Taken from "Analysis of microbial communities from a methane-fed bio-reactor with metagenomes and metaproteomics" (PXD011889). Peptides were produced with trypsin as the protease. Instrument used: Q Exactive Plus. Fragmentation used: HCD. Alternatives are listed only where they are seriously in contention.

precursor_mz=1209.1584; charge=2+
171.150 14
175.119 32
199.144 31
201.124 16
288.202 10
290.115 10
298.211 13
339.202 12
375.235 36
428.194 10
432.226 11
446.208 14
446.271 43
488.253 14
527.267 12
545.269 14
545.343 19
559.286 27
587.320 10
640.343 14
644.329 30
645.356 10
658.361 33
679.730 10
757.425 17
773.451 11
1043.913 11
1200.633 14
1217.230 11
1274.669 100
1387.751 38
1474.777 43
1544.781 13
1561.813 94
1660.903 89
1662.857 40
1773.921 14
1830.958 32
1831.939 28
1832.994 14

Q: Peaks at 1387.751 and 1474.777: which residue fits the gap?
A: The gap comes to 87.026. The residue that fits is serine (S), residue mass 87.032.

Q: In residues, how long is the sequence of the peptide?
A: 24 residues in total.

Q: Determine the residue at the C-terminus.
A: The residue is arginine (R).

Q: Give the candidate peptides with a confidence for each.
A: VVVTGMGIVSSIGNTTQEVVASLR
Estimated probability: 99%

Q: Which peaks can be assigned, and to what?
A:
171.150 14 a2
175.119 32 y1
199.144 31 b2
201.124 16 internal-VT
288.202 10 y2
290.115 10 internal-TGM
298.211 13 b3
339.202 12 ?
375.235 36 y3
428.194 10 ?
432.226 11 ?
446.208 14 ?
446.271 43 y4
488.253 14 ?
527.267 12 ?
545.269 14 ?
545.343 19 y5
559.286 27 ?
587.320 10 b6
640.343 14 ?
644.329 30 ?
645.356 10 ?
658.361 33 ?
679.730 10 ?
757.425 17 b8
773.451 11 y7
1043.913 11 ?
1200.633 14 precursor-NH3 2+
1217.230 11 ?
1274.669 100 y12
1387.751 38 y13
1474.777 43 y14
1544.781 13 y15-NH3
1561.813 94 y15
1660.903 89 y16
1662.857 40 ?
1773.921 14 b18
1830.958 32 ?
1831.939 28 ?
1832.994 14 ?

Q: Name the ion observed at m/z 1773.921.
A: That's b18 at m/z 1773.921, in other words the first 18 residues (VVVTGMGIVSSIGNTTQE), charge 1+.

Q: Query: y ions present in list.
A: y1, y2, y3, y4, y5, y7, y12, y13, y14, y15 and y16.

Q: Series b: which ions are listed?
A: b2, b3, b6, b8 and b18.

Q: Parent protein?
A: 3-oxoacyl-[acyl-carrier-protein] synthase 1 (fabB, A0A9W6LQ99, Methylocystis echinoides), residues 4 to 27.